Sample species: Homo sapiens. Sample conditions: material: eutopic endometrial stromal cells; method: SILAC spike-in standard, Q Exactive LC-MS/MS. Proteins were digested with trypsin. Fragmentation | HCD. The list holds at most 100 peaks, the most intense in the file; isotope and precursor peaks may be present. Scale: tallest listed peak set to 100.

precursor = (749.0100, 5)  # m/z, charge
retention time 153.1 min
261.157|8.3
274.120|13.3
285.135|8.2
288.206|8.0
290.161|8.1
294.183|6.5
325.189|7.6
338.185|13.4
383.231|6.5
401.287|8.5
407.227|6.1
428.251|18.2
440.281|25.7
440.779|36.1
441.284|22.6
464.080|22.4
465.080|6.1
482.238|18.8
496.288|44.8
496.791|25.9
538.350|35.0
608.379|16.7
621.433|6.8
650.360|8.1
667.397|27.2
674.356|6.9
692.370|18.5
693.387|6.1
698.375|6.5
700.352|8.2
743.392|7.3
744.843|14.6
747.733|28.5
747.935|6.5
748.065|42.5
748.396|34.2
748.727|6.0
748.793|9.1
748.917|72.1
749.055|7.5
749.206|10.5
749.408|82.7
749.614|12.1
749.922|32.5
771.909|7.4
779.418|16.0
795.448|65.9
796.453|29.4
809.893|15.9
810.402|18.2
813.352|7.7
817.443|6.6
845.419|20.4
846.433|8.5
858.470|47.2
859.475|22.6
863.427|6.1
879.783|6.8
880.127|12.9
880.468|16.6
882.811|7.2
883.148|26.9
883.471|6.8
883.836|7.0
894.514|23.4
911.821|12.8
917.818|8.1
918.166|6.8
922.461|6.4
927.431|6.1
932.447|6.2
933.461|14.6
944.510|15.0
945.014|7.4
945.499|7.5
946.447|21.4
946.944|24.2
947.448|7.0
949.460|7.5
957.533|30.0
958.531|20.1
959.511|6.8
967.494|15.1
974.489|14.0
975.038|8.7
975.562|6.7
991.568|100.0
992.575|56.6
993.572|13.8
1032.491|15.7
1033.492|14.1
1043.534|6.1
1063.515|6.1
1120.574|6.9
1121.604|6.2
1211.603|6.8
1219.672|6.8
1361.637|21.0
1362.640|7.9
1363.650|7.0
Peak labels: 288.206 is y2, 325.189 is y5-H2O 2+, 338.185 is b3, 383.231 is internal-PLTA, 401.287 is y3, 482.238 is b5, 496.288 is y8 2+, 496.791 is y8 2+ isotope, 538.350 is y4, 650.360 is y16 3+, 667.397 is y5, 674.356 is b7-H2O, 692.370 is b7, 779.418 is b8, 795.448 is y6, 796.453 is y6 isotope, 879.783 is b25 3+, 882.811 is y23 3+, 894.514 is y7, 949.460 is b10-H2O, 967.494 is b10, 975.038 is y16 2+, 991.568 is y8, 992.575 is y8 isotope, 993.572 is y8 2nd isotope
Best match: HSISGPISTSKPLTALSDKRPNYGEIPVQEHLLR (90%)
Modified residues: none | Molecular formula: C165H270N48O51 | Precursor error: +3.4 ppm | Taxon: Homo sapiens | Observed mass: 3740.014 Da | Stretches of unproven order: H1-I3, S4-G5, P6-I7, T9-S10, P12-D18, K19-E25, L33-R34